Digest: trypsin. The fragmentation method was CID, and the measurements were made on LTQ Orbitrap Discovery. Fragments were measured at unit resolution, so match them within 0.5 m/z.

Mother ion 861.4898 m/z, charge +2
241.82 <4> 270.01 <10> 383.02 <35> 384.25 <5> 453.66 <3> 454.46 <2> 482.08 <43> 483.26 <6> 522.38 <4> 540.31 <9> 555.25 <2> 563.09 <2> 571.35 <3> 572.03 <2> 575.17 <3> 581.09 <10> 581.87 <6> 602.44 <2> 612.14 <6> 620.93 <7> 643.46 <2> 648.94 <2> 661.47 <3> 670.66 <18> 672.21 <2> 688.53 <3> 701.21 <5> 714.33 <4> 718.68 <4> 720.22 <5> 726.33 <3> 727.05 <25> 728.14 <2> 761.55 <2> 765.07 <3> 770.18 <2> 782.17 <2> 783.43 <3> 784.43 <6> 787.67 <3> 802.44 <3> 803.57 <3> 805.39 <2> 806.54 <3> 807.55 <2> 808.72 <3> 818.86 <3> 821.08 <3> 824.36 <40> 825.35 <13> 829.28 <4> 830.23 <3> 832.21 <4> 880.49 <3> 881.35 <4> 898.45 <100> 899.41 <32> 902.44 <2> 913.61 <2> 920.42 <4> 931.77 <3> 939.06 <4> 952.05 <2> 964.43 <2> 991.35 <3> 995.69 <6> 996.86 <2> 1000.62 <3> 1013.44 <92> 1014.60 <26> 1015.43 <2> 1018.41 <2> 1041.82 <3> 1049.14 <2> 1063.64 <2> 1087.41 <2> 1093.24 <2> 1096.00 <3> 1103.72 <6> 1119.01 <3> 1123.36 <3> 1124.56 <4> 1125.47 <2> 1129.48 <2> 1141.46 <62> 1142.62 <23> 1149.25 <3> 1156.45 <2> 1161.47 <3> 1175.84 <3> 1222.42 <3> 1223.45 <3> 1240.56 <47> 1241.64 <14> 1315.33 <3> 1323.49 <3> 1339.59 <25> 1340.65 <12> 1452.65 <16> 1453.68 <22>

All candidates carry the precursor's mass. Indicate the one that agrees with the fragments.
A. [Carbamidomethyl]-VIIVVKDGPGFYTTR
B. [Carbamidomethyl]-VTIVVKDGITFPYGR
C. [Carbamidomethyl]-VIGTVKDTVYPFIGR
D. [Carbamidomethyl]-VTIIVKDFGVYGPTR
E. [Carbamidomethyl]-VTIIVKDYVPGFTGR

A, namely [Carbamidomethyl]-VIIVVKDGPGFYTTR.

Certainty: 0.85
Labelled peaks: 540.31 y(4), 898.45 y(8), 1013.44 y(9) +D, 1141.46 y(10) +K, 1240.56 y(11) +V, 1339.59 y(12) +V, 670.66 y(12)++, 1452.65 y(13) +I, 727.05 y(13)++, 270.01 b(2) +[Carbamidomethyl]-VI, 383.02 b(3) +I, 482.08 b(4) +V, 581.09 b(5) +V, 824.36 b(7) +KD, 726.33 y(6)-H2O, 1123.36 y(10)-H2O, 1222.42 y(11)-H2O, 806.54 b(7)-H2O, 1018.41 b(10)-NH3, 483.26 b(4) isotope, 825.35 b(7) isotope, 899.41 y(8) isotope, 1014.60 y(9) isotope, 1142.62 y(10) isotope, 1241.64 y(11) isotope, 1340.65 y(12) isotope